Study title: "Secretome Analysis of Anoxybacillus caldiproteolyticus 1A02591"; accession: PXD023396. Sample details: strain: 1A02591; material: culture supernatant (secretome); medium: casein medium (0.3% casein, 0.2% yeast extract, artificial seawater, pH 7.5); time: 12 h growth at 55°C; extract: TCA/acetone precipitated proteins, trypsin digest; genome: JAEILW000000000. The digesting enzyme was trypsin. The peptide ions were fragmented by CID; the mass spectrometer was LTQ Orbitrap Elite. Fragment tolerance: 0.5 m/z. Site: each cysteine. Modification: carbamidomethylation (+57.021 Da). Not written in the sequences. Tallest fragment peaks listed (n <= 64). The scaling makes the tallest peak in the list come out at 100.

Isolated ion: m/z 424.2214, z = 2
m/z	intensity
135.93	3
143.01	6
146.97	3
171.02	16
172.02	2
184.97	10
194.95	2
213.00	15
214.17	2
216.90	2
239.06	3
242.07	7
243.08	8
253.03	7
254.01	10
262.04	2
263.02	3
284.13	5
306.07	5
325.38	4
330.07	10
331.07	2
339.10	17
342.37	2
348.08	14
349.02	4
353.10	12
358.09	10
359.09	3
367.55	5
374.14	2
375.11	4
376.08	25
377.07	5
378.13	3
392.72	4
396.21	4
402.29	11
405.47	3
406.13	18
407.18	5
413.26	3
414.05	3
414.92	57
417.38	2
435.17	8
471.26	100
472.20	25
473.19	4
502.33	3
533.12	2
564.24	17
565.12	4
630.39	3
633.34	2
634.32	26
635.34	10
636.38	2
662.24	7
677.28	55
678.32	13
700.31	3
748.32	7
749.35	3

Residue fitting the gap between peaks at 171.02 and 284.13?
The step is 113.11; leucine or isoleucine (L/I) has residue mass 113.08 and matches it.

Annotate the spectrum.
414.92 = precursor-H2O++ | 677.28 = y5+ | 564.24 = y4+ | 339.10 = y5++ | 171.02 = b2+ | 678.32 = y5+ isotope | 435.17 = y3+ | 748.32 = y6+ | 143.01 = a2+ | 284.13 = b3+ | 306.07 = y2+ | 565.12 = y4+ isotope | 749.35 = y6+ isotope | 413.26 = b4+

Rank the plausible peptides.
VALEEMR (prob. 98%)

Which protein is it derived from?
Putative acetyltransferase (HNR31_001058, A0A7V9Z5E4), residues 97 to 103.

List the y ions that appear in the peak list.
y2, y3, y4, y5 and y6.

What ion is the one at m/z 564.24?
The ion observed at m/z 564.24 is y4+. It represents the last 4 residues (EEMR), charge 1+.